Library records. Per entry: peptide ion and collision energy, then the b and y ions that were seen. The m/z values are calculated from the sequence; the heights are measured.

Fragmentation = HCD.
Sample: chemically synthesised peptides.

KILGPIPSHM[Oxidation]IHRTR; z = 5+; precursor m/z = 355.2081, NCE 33
[175.119, 0.934] "y1"
[242.186, 0.097] "b2"
[276.167, 0.102] "y2"
[277.154, 0.039] "y6³⁺"
[285.167, 0.058] "y4²⁺"
[322.840, 0.091] "y7³⁺"
[341.709, 0.115] "y5²⁺"
[351.851, 0.099] "y8³⁺"
[355.270, 0.211] "b3"
[384.201, 0.311] "y9³⁺"
[412.292, 1.000] "b4"
[415.227, 0.196] "y6²⁺"
[473.254, 0.043] "y12³⁺"
[483.756, 0.230] "y7²⁺"
[509.345, 0.235] "b5"
[527.272, 0.506] "y8²⁺"
[569.327, 0.046] "y4"
[575.799, 0.121] "y9²⁺"
[682.411, 0.031] "y5"

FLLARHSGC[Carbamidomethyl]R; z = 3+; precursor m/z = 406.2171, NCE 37
[175.119, 0.520] "y1"
[261.160, 0.074] "b2"
[308.635, 0.195] "y5²⁺"
[335.150, 0.023] "y2"
[386.685, 0.041] "y6²⁺"
[392.171, 0.139] "y3"
[422.204, 0.324] "y7²⁺"
[478.746, 1.000] "y8²⁺"
[479.203, 0.195] "y4"
[535.288, 0.439] "y9²⁺"
[601.382, 0.029] "b5"
[616.262, 0.464] "y5"

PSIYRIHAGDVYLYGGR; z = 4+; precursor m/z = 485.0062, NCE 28
[175.119, 0.048] "y1"
[185.092, 0.021] "b2"
[226.616, 0.117] "y4²⁺"
[232.140, 0.030] "y2"
[283.158, 0.040] "y5²⁺"
[289.162, 0.504] "y3"
[298.176, 0.010] "b3"
[364.690, 0.011] "y6²⁺"
[370.861, 0.050] "b10³⁺"
[403.884, 0.008] "b11³⁺"
[434.245, 0.039] "b7²⁺"
[452.225, 1.000] "y4"
[461.239, 0.006] "b4"
[469.764, 0.043] "b8²⁺"
[498.275, 0.028] "b9²⁺"
[547.283, 0.011] "y14³⁺"
[550.288, 0.006] "b14³⁺"
[555.788, 0.826] "b10²⁺"
[565.309, 0.320] "y5"
[584.978, 0.006] "y15³⁺"
[605.322, 0.891] "b11²⁺"
[613.988, 0.009] "y16³⁺"
[617.341, 0.012] "b5"
[686.854, 0.447] "b12²⁺"
[728.373, 0.028] "y6"
[730.425, 0.018] "b6"
[743.396, 0.068] "b13²⁺"
[867.484, 0.023] "b7"
[1110.569, 0.008] "b10"
[1209.637, 0.010] "b11"

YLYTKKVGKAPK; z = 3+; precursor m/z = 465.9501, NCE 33
[147.113, 0.292] "y1"
[244.166, 0.549] "y2"
[277.155, 0.225] "b2"
[315.203, 0.140] "y3"
[428.292, 0.143] "y8²⁺"
[477.276, 0.072] "b8²⁺"
[478.816, 0.251] "y9²⁺"
[500.319, 0.235] "y5"
[560.348, 1.000] "y10²⁺"
[599.388, 0.296] "y6"
[616.890, 0.353] "y11²⁺"
[727.482, 0.286] "y7"
[855.577, 0.110] "y8"
[956.625, 0.059] "y9"

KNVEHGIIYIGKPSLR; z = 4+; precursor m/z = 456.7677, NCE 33
[175.119, 0.163] "y1"
[236.648, 0.367] "y4²⁺"
[243.145, 0.007] "b2"
[288.203, 0.043] "y2"
[300.695, 0.019] "y5²⁺"
[304.661, 0.079] "b5²⁺"
[329.206, 0.017] "y6²⁺"
[333.172, 0.103] "b6²⁺"
[342.214, 0.009] "b3"
[375.235, 0.174] "y3"
[385.748, 0.049] "y7²⁺"
[389.714, 0.148] "b7²⁺"
[446.256, 0.186] "b8²⁺"
[451.938, 0.015] "y12³⁺"
[467.279, 0.076] "y8²⁺"
[471.256, 0.061] "b4"
[472.288, 1.000] "y4"
[483.945, 0.005] "b13³⁺"
[494.952, 0.006] "y13³⁺"
[523.821, 0.044] "y9²⁺"
[527.788, 0.078] "b9²⁺"
[527.975, 0.014] "y14³⁺"
[565.990, 0.031] "y15³⁺"
[580.364, 0.008] "y10²⁺"
[584.330, 0.022] "b10²⁺"
[600.383, 0.034] "y5"
[608.315, 0.018] "b5"
[608.874, 0.038] "y11²⁺"
[657.404, 0.230] "y6"
[665.337, 0.053] "b6"
[677.404, 0.025] "y12²⁺"
[725.414, 0.054] "b13²⁺"
[741.925, 0.010] "y13²⁺"
[770.488, 0.056] "y7"
[778.421, 0.068] "b7"
[891.505, 0.051] "b8"
[933.552, 0.036] "y8"
[1046.636, 0.011] "y9"
[1054.568, 0.032] "b9"

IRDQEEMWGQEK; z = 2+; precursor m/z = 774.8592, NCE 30
[147.113, 0.547] "y1"
[270.192, 0.097] "b2"
[276.155, 0.558] "y2"
[385.219, 0.142] "b3"
[404.214, 0.105] "y3"
[461.235, 0.811] "y4"
[573.256, 0.100] "b9²⁺"
[642.321, 0.287] "b5"
[647.315, 0.460] "y5"
[701.806, 0.216] "b11²⁺"
[718.317, 0.118] "y11²⁺"
[771.363, 0.597] "b6"
[778.355, 0.273] "y6"
[902.404, 0.947] "b7"
[1088.483, 1.000] "b8"
[1145.504, 0.668] "b9"
[1273.563, 0.673] "b10"
[1279.526, 0.274] "y10"
[1402.606, 0.648] "b11"

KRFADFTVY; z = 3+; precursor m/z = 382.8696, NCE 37
[182.081, 1.000] "y1"
[252.158, 0.017] "b4²⁺"
[285.203, 0.062] "b2"
[309.672, 0.144] "b5²⁺"
[383.206, 0.057] "b6²⁺"
[432.272, 0.026] "b3"
[503.309, 0.108] "b4"
[618.336, 0.806] "b5"
[765.404, 0.116] "b6"
[866.452, 0.041] "b7"